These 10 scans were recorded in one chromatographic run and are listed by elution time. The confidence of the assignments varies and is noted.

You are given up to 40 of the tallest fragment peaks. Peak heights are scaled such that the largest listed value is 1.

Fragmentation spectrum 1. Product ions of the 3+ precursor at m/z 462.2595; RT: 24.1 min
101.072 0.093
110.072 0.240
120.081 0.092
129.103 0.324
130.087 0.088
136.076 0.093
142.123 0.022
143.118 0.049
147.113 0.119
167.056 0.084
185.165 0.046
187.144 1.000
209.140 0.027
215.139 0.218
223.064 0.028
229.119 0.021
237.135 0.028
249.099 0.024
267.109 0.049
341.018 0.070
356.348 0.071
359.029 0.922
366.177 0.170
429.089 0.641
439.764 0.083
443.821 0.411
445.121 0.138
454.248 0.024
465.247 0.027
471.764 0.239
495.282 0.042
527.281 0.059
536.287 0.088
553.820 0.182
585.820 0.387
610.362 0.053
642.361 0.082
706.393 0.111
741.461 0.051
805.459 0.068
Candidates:
1. TLVEHVGM[+15.9949]KNLK (prob. 99%)
Chemical formula: C60H105N17O18S
Precursor error: +1.6 ppm
Fragment matches:
m/z 147.113: y1
m/z 706.393: y6
m/z 805.459: y7
m/z 471.764: y8++
m/z 536.287: y9++
m/z 585.820: y10++
m/z 642.361: y11++
m/z 215.139: b2
m/z 129.103: y1-H2O
m/z 130.087: y1-NH3
m/z 741.461: y7-CH4SO
m/z 439.764: y8-CH4SO++
m/z 527.281: y9-H2O++
m/z 553.820: y10-CH4SO++
m/z 610.362: y11-CH4SO++
m/z 187.144: a2
m/z 209.140: internal HV-CO
m/z 229.119: internal VE
m/z 237.135: internal HV
m/z 249.099: internal EH-H2O
m/z 267.109: internal EH
m/z 366.177: internal VEH
m/z 465.247: internal VEHV
m/z 110.072: imm. H

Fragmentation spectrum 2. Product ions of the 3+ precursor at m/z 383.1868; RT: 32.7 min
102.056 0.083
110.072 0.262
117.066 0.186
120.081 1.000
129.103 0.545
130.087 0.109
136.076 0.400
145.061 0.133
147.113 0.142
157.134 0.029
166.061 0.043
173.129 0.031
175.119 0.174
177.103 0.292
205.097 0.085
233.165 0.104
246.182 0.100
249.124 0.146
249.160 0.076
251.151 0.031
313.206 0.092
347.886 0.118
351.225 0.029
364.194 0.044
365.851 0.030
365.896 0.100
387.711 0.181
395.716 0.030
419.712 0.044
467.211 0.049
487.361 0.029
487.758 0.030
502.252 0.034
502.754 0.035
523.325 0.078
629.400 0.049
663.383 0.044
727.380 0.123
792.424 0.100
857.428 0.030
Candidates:
1. SGFEGM[+15.9949]FTKK (prob. 90%)
Chemical formula: C51H78N12O16S
Precursor error: +0.5 ppm
Fragment matches:
m/z 147.113: y1
m/z 523.325: y4
m/z 727.380: y6
m/z 364.194: y6++
m/z 502.252: y8++
m/z 145.061: b2
m/z 129.103: y1-H2O
m/z 130.087: y1-NH3
m/z 663.383: y6-CH4SO
m/z 792.424: y7-CH4SO
m/z 419.712: y7-H2O++
m/z 117.066: a2
m/z 102.056: imm. E
m/z 120.081: imm. F
m/z 502.754: y8++ M+1

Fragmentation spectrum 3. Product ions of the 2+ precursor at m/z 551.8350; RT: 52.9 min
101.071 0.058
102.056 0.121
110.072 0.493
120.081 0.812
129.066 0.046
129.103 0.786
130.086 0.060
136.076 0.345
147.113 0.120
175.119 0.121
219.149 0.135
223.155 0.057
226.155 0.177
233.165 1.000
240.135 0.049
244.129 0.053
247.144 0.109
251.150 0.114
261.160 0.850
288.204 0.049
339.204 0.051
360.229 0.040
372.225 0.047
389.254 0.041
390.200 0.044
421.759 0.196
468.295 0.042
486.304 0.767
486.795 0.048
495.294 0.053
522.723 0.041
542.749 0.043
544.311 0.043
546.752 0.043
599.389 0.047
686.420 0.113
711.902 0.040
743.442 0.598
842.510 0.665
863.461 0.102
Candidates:
1. LFVGSIPKNK (prob. 99%)
Chemical formula: C52H87N13O13
Precursor error: +0.7 ppm
Fragment matches:
m/z 147.113: y1
m/z 389.254: y3
m/z 486.304: y4
m/z 599.389: y5
m/z 686.420: y6
m/z 743.442: y7
m/z 372.225: y7++
m/z 495.294: y9++
m/z 261.160: b2
m/z 360.229: b3
m/z 842.510: b8
m/z 421.759: b8++
m/z 129.103: y1-H2O
m/z 130.086: y1-NH3
m/z 244.129: y2-NH3
m/z 468.295: y4-H2O
m/z 233.165: a2
m/z 219.149: internal FV-CO
m/z 226.155: internal PK
m/z 247.144: internal FV
m/z 120.081: imm. F

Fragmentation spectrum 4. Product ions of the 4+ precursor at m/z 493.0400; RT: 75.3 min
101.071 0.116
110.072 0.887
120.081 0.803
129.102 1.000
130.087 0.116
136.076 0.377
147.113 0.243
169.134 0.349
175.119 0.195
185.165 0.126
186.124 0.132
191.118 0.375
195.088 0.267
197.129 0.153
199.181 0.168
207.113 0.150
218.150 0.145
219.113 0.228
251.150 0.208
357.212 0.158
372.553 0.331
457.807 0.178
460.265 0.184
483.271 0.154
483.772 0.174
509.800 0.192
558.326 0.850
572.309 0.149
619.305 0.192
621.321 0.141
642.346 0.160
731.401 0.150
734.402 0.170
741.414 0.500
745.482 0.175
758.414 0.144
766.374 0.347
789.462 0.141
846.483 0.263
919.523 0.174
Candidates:
1. VGVKEEVLPVGKLTQTSGK (prob. 99%)
Chemical formula: C87H153N23O28
Precursor error: +2.7 ppm
Fragment matches:
m/z 147.113: y1
m/z 621.321: y6
m/z 734.402: y7
m/z 919.523: y9
m/z 460.265: y9++
m/z 509.800: y10++
m/z 558.326: y11++
m/z 372.553: y11+++
m/z 642.346: b6
m/z 741.414: b7
m/z 789.462: b15++
m/z 130.087: y1-NH3
m/z 186.124: y2-H2O
m/z 129.102: a2
m/z 357.212: internal VKE
m/z 101.071: imm. Q

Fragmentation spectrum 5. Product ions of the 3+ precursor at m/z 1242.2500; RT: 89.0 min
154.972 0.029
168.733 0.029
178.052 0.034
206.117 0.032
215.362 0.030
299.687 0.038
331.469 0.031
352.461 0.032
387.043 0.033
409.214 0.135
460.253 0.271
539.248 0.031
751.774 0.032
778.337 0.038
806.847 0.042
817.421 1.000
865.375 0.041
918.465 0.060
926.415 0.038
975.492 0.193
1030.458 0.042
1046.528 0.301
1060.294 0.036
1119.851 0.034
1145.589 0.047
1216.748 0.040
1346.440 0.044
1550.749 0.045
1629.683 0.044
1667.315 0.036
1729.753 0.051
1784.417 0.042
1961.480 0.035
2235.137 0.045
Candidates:
1. KTSTEC[+57.0215]ASSTENSFVVSSSSVSNTTVAGTPPYPTSR at M+1 (prob. 85%)
Chemical formula: C154H247N43O62S
Fragment matches:
m/z 460.253: y4
m/z 817.421: y7
m/z 409.214: y7++
m/z 918.465: y8
m/z 975.492: y9
m/z 1046.528: y10
m/z 1145.589: y11
m/z 778.337: b7
m/z 865.375: b8
m/z 1629.683: b15
m/z 806.847: b15-NH3++
m/z 1030.458: b20-NH3++

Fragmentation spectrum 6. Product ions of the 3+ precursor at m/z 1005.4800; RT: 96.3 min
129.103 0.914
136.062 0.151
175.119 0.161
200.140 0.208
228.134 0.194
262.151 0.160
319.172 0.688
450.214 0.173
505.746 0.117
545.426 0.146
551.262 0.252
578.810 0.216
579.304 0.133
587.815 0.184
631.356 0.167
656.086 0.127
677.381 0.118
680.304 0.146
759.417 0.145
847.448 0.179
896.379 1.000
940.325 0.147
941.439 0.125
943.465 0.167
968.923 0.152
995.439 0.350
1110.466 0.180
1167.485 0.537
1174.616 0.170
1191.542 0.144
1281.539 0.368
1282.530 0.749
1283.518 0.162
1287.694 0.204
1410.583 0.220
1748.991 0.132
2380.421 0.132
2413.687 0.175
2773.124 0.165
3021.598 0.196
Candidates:
1. NLKFQGASNLTLSETQNGDVSEETMGSR at M+1 (prob. 80%)
2. NLKFQGASNLTLSETQN[+0.9840]GDVSEETMGSR (prob. 5%)
Fragment matches for the first candidate:
m/z 175.119: y1
m/z 262.151: y2
m/z 319.172: y3
m/z 450.214: y4
m/z 551.262: y5
m/z 680.304: y6
m/z 896.379: y8
m/z 995.439: y9
m/z 1110.466: y10
m/z 1167.485: y11
m/z 1281.539: y12
m/z 228.134: b2
m/z 631.356: b5
m/z 759.417: b7
m/z 1174.616: b11
m/z 587.815: b11++
m/z 1287.694: b12
m/z 943.465: b9-NH3
m/z 578.810: b11-H2O++
m/z 579.304: b11-NH3++
m/z 200.140: a2

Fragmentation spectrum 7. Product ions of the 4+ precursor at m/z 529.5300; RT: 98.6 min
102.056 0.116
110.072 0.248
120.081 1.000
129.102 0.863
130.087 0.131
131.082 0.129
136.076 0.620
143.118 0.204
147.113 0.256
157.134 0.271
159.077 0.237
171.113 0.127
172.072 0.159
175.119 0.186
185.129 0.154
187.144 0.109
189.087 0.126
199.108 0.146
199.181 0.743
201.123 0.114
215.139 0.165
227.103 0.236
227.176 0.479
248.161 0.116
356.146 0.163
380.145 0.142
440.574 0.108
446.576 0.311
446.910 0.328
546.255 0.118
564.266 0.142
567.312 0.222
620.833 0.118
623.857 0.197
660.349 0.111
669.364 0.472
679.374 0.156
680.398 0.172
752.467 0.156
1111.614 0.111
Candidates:
1. LASEYLTPEEMVTFKKTK (prob. 90%)
Chemical formula: C96H155N21O30S
Precursor error: -2.9 ppm
Fragment matches:
m/z 147.113: y1
m/z 248.161: y2
m/z 752.467: y6
m/z 1111.614: y9
m/z 620.833: y10++
m/z 669.364: y11++
m/z 446.576: y11+++
m/z 185.129: b2
m/z 564.266: b5
m/z 129.102: y1-H2O
m/z 130.087: y1-NH3
m/z 660.349: y11-H2O++
m/z 546.255: b5-H2O
m/z 157.134: a2
m/z 131.082: internal AS-CO
m/z 159.077: internal AS
m/z 171.113: internal TP-CO
m/z 187.144: internal LT-CO
m/z 199.108: internal TP
m/z 201.123: internal VT
m/z 215.139: internal LT
m/z 227.103: internal PE
m/z 356.146: internal PEE
m/z 380.145: internal SEY
m/z 102.056: imm. E
m/z 120.081: imm. F
m/z 136.076: imm. Y
m/z 446.910: y11+++ M+1

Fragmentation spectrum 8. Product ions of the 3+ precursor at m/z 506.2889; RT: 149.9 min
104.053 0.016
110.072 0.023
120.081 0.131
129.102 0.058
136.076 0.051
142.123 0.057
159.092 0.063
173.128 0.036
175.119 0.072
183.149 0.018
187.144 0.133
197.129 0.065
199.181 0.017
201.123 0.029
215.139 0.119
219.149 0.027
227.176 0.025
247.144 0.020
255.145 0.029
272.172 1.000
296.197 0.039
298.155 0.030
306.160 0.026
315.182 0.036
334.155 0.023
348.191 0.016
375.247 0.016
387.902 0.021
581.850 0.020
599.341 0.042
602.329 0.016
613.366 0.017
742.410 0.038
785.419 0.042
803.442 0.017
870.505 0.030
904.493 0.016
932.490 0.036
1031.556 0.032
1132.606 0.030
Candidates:
1. ITVFWKELIDPR (prob. 99%)
Chemical formula: C73H113N17O18
Precursor error: -0.1 ppm
Fragment matches:
m/z 175.119: y1
m/z 272.172: y2
m/z 613.366: y5
m/z 742.410: y6
m/z 870.505: y7
m/z 602.329: y9++
m/z 215.139: b2
m/z 904.493: b7
m/z 255.145: y2-NH3
m/z 197.129: b2-H2O
m/z 296.197: b3-H2O
m/z 187.144: a2
m/z 173.128: internal TV-CO
m/z 199.181: internal LI-CO
m/z 201.123: internal TV
m/z 219.149: internal VF-CO
m/z 227.176: internal LI
m/z 247.144: internal VF
m/z 306.160: internal FW-CO
m/z 315.182: internal WK
m/z 334.155: internal FW
m/z 348.191: internal TVF
m/z 120.081: imm. F
m/z 159.092: imm. W

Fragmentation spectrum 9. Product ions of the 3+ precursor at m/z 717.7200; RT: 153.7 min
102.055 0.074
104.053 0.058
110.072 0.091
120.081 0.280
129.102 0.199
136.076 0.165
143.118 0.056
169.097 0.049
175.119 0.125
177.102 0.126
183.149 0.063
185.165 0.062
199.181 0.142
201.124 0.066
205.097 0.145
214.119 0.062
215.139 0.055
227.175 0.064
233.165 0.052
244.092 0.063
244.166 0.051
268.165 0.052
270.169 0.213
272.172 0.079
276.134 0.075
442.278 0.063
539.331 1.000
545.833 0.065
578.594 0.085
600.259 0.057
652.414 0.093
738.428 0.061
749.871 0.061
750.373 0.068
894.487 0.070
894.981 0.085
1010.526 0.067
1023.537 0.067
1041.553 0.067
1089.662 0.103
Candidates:
1. LLQFHVATMVDNELPGLPR at M+1 (prob. 90%)
Chemical formula: C97H156N26O27S
Fragment matches:
m/z 175.119: y1
m/z 272.172: y2
m/z 442.278: y4
m/z 539.331: y5
m/z 270.169: y5++
m/z 652.414: y6
m/z 1010.526: y9
m/z 227.175: b2
m/z 738.428: b6
m/z 1041.553: b9
m/z 749.871: b13++
m/z 1023.537: b9-H2O
m/z 199.181: a2
m/z 244.092: internal NE
m/z 268.165: internal LPG
m/z 276.134: internal QF
m/z 102.055: imm. E
m/z 104.053: imm. M
m/z 110.072: imm. H
m/z 120.081: imm. F
m/z 750.373: b13++ M+1

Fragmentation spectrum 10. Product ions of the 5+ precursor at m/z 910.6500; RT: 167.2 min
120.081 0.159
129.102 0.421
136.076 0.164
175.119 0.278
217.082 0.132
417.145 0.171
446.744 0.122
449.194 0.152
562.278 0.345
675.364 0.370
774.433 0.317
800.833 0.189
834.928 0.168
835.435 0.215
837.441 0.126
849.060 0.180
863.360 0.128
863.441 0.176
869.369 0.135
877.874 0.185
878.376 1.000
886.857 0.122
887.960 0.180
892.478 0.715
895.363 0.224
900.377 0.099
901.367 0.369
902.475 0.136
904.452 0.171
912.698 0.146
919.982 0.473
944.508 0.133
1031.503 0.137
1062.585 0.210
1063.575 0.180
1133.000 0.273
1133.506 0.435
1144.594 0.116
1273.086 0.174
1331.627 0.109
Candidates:
1. SEMTPEELQKREEEEFN[+0.9840]TGPLSVLTQSVKNNTQVLINC[+57.0215]R (prob. 55%)
2. SEMTPEELQ[+0.9840]KREEEEFNTGPLSVLTQSVKNNTQVLINC[+57.0215]R (prob. 30%)
3. SEMTPEELQKREEEEFNTGPLSVLTQSVKNNTQVLINC[+57.0215]R at M+1 (prob. 5%)
Fragment matches for the first candidate:
m/z 175.119: y1
m/z 449.194: y3
m/z 562.278: y4
m/z 675.364: y5
m/z 774.433: y6
m/z 902.475: y7
m/z 837.441: y14++
m/z 887.960: y15++
m/z 944.508: y16++
m/z 217.082: b2
m/z 1133.506: b19++
m/z 1331.627: b23++
m/z 1273.086: b22-H2O++
m/z 120.081: imm. F

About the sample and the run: Sample origin: Homo sapiens. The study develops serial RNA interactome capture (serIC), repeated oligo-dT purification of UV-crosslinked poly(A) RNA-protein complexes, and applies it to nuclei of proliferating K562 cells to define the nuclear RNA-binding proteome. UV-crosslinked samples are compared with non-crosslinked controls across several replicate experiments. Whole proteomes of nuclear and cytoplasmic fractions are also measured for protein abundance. K562 nuclei, UV-crosslinked (0.4 J/cm2) or not; serial poly(A) capture, RNase digestion; trypsin; direct injection or SAX pH fractions (or SCX for nuclear/cytoplasmic proteomes); nanoLC C18 180 min, Q Exactive Plus, DDA top12. Recorded for this sample: strain: K562; material: nuclear fraction; extract: total protein; method: nanoLC-MS/MS Q Exactive Plus, data-dependent. Protein digestion was performed with trypsin. For these spectra the fragmentation method was HCD.